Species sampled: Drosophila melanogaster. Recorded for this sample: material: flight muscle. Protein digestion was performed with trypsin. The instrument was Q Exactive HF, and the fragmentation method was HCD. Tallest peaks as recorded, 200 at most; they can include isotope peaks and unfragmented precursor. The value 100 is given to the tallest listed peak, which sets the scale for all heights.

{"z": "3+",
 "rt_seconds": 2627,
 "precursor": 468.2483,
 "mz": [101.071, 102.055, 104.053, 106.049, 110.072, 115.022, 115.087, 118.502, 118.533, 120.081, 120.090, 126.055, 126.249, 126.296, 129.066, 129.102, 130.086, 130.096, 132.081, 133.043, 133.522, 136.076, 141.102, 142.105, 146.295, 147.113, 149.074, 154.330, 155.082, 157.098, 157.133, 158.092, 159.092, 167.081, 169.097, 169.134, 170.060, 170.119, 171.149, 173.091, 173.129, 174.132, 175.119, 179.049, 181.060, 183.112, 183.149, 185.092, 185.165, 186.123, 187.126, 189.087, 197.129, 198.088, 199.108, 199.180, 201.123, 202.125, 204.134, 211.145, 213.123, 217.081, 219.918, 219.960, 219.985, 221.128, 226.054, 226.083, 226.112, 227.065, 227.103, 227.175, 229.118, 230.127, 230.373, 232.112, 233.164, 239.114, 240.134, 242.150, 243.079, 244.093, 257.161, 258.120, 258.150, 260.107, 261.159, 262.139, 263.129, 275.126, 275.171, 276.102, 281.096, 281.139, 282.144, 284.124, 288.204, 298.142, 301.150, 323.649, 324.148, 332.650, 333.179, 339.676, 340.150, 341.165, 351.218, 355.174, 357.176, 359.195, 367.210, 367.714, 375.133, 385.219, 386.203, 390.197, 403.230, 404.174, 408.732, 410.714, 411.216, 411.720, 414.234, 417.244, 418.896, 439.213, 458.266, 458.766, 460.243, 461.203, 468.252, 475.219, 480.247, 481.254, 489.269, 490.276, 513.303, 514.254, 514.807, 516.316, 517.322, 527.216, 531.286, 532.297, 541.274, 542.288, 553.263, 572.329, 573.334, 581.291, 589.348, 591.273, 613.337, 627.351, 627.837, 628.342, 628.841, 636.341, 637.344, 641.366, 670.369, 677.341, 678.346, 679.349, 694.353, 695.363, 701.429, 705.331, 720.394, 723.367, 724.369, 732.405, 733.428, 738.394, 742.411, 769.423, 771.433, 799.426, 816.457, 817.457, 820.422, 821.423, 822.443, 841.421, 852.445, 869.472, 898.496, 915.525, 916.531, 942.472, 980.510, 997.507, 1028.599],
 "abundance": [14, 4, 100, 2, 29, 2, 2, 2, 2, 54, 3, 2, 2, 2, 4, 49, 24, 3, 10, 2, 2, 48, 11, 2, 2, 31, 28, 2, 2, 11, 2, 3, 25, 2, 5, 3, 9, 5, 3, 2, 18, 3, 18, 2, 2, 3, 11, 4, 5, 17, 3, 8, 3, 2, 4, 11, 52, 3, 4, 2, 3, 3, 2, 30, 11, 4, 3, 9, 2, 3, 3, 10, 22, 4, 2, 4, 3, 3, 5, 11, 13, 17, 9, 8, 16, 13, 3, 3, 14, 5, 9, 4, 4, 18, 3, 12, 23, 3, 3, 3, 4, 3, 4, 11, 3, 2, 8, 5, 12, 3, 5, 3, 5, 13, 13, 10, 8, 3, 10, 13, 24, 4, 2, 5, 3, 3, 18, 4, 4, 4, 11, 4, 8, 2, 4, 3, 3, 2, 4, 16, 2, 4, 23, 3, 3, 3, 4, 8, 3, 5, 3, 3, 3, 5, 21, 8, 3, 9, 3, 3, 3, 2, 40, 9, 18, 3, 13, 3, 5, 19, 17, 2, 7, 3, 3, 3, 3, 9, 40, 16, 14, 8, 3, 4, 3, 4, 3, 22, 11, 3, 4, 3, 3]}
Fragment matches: immonium Q 101.071, immonium M 104.053, y1-H2O 129.102, y1-NH3 130.086, y1 147.113, a2 232.112, b2-NH3 243.079, y2-H2O 257.161, b2 260.107, y2 275.171, y5++ 351.218, int. QDL 357.176, b3 375.133, y3-H2O 385.219, y3-NH3 386.203, y3 403.230, y6++ 408.732, int. DK(cam)L 414.234, y7++ 458.266, y7++ isotope 458.766, parent+++ 468.252, int. LVDK(cam) 513.303, y8++ 514.807, y4 516.316, y4 isotope 517.322, y10-H2O++ 627.351, y10-NH3++ 627.837, y10-NH3++ isotope 628.342, y10-NH3++ 2nd isotope 628.841, y5 701.429, y6-NH3 799.426, y6 816.457, y6 isotope 817.457, y7-NH3 898.496, y7 915.525, y7 isotope 916.531
Sequences that fit:
#1 MQDLVDK(cam)LQQK (prob. 90%)
PTMs: carbamidomethylation on K7
Molecular formula: C59H103N17O20S
Mass error: -3.9 ppm
Share of listed intensity explained: 32%
Precursor neutral mass: 1401.723 Da
Order not shown by the fragments: M1-Q2